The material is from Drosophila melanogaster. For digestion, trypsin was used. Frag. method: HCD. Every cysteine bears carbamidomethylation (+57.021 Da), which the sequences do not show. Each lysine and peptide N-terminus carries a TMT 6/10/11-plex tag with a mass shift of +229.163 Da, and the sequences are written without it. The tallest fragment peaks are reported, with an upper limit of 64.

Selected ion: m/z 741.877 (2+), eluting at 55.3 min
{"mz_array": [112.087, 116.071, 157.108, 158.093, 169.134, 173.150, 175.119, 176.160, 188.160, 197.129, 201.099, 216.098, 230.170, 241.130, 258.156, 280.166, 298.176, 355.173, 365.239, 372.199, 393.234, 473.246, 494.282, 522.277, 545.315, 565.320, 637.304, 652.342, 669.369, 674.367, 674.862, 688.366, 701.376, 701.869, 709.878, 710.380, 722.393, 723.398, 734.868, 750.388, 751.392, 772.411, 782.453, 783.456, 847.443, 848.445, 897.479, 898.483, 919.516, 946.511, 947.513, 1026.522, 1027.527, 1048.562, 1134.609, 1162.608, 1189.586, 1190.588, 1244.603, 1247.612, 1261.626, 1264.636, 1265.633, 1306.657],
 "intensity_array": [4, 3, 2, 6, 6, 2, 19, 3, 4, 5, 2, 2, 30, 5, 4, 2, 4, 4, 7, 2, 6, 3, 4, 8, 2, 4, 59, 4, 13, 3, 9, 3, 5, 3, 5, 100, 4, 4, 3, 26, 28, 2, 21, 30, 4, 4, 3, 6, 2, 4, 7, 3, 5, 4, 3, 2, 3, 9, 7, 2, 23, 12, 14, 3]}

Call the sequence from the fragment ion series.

A precursor at m/z 741.877 with charge 2+ means a neutral mass of 1481.739 Da.

Take a proton (1.007) as the start and read the b series from the N-terminus:
b1 393.234: +392.227 = Y with the terminal +229.16
b2 522.277: +129.043 = E
b3 637.304: +115.027 = D
b4 750.388: +113.084 = L/I
b5 847.443: +97.055 = P
b6 946.511: +99.068 = V
Delta mass, final b ion to full peptide (MH+ minus water): 518.23 = residues left unassigned

These steps get as far as YEDLPV<518.23>, leaving the gaps open. Read L as L or I.

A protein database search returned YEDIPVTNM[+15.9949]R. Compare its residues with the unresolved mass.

- TNM[+15.9949]R: calculated 518.227, observed 518.23
Whole peptide: calculated 1481.739 Da, measured 1481.739.

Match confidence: high, 99%
Fragment ions: 112.087 -> imm(R-NH3), 157.108 -> y1-H2O, 158.093 -> y1-NH3, 175.119 -> y1, 230.170 -> tag ion, 258.156 -> y2-CH4SO, 280.166 -> int PVT-H2O, 298.176 -> int PVT, 365.239 -> a1, 372.199 -> y3-CH4SO, 393.234 -> b1, 473.246 -> y4-CH4SO, 494.282 -> a2, 522.277 -> b2, 637.304 -> b3, 669.369 -> y6-CH4SO, 709.878 -> precursor-CH4SO++, 722.393 -> a4, 750.388 -> b4, 782.453 -> y7-CH4SO, 847.443 -> b5, 848.445 -> b5 iso1, 897.479 -> y8-CH4SO, 946.511 -> b6, 1026.522 -> y9-CH4SO